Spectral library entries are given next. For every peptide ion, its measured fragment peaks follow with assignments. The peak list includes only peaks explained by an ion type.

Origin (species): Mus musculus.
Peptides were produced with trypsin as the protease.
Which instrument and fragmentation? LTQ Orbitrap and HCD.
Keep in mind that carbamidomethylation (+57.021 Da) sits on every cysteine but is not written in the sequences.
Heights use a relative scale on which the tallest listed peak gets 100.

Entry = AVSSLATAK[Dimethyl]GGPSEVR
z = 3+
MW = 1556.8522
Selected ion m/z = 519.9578
	143.118	54.9% [a(2)]
	158.091	1.8% [y(1)-NH3]
	171.113	18.7% [b(2)]
	173.128	1.9% [internal-SL-CO]
	175.071	2.1% [internal-SS]
	175.119	14.2% [y(1)]
	201.122	2.0% [internal-SL]
	240.133	1.8% [b(3)-H2O]
	257.162	2.4% [y(2)-NH3]
	258.144	2.1% [b(3)]
	270.145	9.8% [internal-SSL-H2O]
	274.188	27.5% [y(2)]
	288.155	5.1% [internal-SSL]
	359.192	3.2% [internal-SSLA]
	429.245	5.0% [y(8)²⁺]
	464.766	6.9% [y(9)²⁺]
	515.288	16.3% [y(10)²⁺]
	541.802	4.1% [y(11)-H2O²⁺]
	550.807	39.0% [y(11)²⁺]
	587.312	3.4% [y(5)]
	607.349	18.0% [y(12)²⁺]
	641.859	2.3% [y(13)-H2O²⁺]
	644.339	5.3% [y(6)]
	650.865	18.0% [y(13)²⁺]
	685.374	9.6% [y(14)-H2O²⁺]
	694.381	100.0% [y(14)²⁺]
	701.359	30.1% [y(7)]
	743.913	2.7% [y(15)²⁺]
	857.486	13.1% [y(8)]
	928.521	11.3% [y(9)]
	1029.570	11.3% [y(10)]
	1100.602	7.2% [y(11)]
P(correct): 0.90

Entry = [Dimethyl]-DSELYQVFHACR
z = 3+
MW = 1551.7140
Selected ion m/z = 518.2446
	110.071	8.9% [imm(H)]
	116.071	100.0% [a(1)]
	120.081	13.3% [imm(F)]
	136.076	33.8% [imm(Y)]
	175.119	16.0% [y(1)]
	189.087	11.0% [internal-SE-CO]
	203.103	3.9% [a(2)]
	213.087	4.0% [b(2)-H2O]
	217.082	34.6% [internal-SE]
	231.097	4.0% [b(2)]
	249.160	8.8% [internal-LY-CO]
	272.126	18.4% [y(4)²⁺]
	277.156	4.4% [internal-LY]
	285.137	7.5% [internal-FH]
	292.130	15.8% [internal-YQ]
	318.124	3.1% [y(2)-NH3]
	330.168	19.4% [internal-SEL]
	335.151	11.4% [y(2)]
	342.129	7.8% [b(3)-H2O]
	345.662	5.1% [y(5)²⁺]
	356.172	4.3% [internal-FHA]
	360.141	20.2% [b(3)]
	384.204	3.8% [internal-VFH]
	391.198	3.9% [internal-YQV]
	395.194	4.9% [y(6)²⁺]
	405.215	4.7% [internal-LYQ]
	406.187	31.5% [y(3)]
	445.229	4.4% [a(4)]
	450.711	9.1% [y(7)-NH3²⁺]
	455.211	3.6% [b(4)-H2O]
	459.223	3.5% [y(7)²⁺]
	473.224	25.2% [b(4)]
	526.221	6.1% [y(4)-NH3]
	540.754	10.0% [y(8)²⁺]
	543.246	52.9% [y(4)]
	636.287	5.1% [b(5)]
	673.289	6.2% [y(5)-NH3]
	690.314	74.6% [y(5)]
	705.330	3.7% [y(11)²⁺]
	789.382	50.2% [y(6)]
	900.416	13.0% [y(7)-NH3]
	917.441	39.1% [y(7)]
	1063.481	4.8% [y(8)-NH3]
	1080.508	24.0% [y(8)]
	1193.589	6.4% [y(9)]
P(correct): 0.90